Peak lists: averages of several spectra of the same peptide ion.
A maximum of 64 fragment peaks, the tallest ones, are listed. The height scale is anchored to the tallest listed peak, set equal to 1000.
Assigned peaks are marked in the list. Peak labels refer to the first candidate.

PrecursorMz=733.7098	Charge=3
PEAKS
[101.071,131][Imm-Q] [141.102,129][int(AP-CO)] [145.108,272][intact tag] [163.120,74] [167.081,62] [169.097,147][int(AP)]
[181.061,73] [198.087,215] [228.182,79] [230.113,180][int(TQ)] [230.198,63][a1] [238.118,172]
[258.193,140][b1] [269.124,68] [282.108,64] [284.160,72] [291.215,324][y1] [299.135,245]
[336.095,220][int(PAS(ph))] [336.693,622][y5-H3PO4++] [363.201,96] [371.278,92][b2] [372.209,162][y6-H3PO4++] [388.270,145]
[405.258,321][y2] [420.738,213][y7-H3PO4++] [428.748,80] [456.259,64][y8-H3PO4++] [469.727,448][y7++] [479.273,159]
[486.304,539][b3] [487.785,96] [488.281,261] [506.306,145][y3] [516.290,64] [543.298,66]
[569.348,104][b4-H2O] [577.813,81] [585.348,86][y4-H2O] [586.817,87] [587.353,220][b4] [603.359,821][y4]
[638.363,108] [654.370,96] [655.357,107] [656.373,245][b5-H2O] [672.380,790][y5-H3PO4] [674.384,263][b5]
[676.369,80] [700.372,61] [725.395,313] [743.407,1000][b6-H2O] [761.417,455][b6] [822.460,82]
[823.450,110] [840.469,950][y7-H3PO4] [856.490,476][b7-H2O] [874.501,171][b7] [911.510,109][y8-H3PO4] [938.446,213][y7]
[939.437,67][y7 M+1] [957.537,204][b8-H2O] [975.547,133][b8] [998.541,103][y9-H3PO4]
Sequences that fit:
  (itraq4)-ILDTSSLTQSAPAS(ph)PTNK(itraq4) (0.99)
PTMs: an iTRAQ 4-plex tag on the N-terminus, phosphorylation on S14 and an iTRAQ 4-plex tag on K18
Share of listed intensity explained: 77%
Cleavages seen: 13 of 17
Source protein: Regulatory-associated protein of mTOR (Rptor, Q8K4Q0)
Residues: 850-867
Protein's organism: Mus musculus
Residues whose order the peaks leave open: Q9-A11, P12-S14

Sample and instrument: The material is from Mus musculus. Fragmentation was done with HCD.